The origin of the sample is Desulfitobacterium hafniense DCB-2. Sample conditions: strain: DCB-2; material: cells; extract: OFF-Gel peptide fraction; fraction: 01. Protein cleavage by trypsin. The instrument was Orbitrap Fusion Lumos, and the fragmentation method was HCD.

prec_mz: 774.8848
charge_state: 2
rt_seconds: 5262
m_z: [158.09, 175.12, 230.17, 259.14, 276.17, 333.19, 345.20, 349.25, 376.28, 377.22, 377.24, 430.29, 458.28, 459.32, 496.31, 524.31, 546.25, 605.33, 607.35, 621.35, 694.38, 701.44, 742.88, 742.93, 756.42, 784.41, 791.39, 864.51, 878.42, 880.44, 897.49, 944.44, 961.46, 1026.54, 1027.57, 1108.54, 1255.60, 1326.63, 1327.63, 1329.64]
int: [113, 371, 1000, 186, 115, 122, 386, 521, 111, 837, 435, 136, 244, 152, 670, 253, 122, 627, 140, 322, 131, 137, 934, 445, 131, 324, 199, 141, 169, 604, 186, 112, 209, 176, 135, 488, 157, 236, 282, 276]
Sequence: [+229.1629]-FFM[+15.9949]SADLDTTR
Assignment confidence: very strong
Modified residues: a TMT 6/10/11-plex tag on the N-terminus and oxidation on M3
Molecular formula: C65[13C]4H106N15[15N]O22S
Precursor mass error: +3.7 ppm
Explained intensity: 63%
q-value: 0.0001
Protein match: Swt1-like HEPN domain-containing protein (Dhaf_0639, B8FV58)
Residues: 1065-1075
Species: Desulfitobacterium hafniense
Peak identities:
175.12 y1
276.17 y2
377.22 y3
605.33 y5
791.39 y7
878.42 y8
377.24 b1
524.31 b2
944.44 b6
158.09 y1-NH3
259.14 y2-NH3
961.46 y9-CH4SO
607.35 b3-CH4SO
694.38 b4-CH4SO
880.44 b6-CH4SO
1255.60 b9-H2O
349.25 a1
496.31 a2
742.88 precursor-CH4SO 2+
230.17 whole tag
Likely interfering peptide: [+229.1629]-DIYYLEM[+15.9949]K[+229.1629] [z=2] - y1 376.28, b2 458.28, b3 621.35, b4 784.41, b5 897.49, b6 1026.54